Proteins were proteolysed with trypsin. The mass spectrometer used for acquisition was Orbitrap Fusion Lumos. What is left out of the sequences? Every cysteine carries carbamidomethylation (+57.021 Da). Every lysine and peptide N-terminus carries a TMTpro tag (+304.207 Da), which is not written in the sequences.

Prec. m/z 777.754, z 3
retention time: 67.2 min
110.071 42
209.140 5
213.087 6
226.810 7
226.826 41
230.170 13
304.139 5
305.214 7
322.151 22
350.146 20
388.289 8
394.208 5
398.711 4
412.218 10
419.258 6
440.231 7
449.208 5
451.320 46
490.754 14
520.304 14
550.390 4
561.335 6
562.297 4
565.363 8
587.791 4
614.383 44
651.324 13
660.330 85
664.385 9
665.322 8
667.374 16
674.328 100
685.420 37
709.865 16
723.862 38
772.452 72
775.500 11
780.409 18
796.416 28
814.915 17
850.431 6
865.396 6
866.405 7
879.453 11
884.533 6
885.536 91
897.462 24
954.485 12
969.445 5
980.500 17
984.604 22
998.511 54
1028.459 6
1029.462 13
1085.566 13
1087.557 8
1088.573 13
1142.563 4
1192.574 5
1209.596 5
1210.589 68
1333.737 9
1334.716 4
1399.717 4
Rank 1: NTFETTPDHVLSAYK - 99%
PTMs: only the fixed ones
Theoretical neutral mass: 2330.2404 Da
Matched intensity: 68%
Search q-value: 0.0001
Matched peaks:
ion	m/z
y1	451.320
y2	614.383
y3	685.420
y4	772.452
y5	885.536
y6	984.604
y7^2	561.335
y9	1333.737
b1	419.258
b2	520.304
b3	667.374
b4	796.416
b5	897.462
b6	998.511
b8	1210.589
b9^2	674.328
b10^2	723.862
b11^2	780.409
b5-18	879.453
b6-18	980.500
b8-18	1192.574
b9-18^2	665.322
b12-18^2	814.915
b13-18^2	850.431
internal PD	213.087
internal PDH	350.146
internal PDHVL	562.297
imm. H	110.071
tag ion	305.214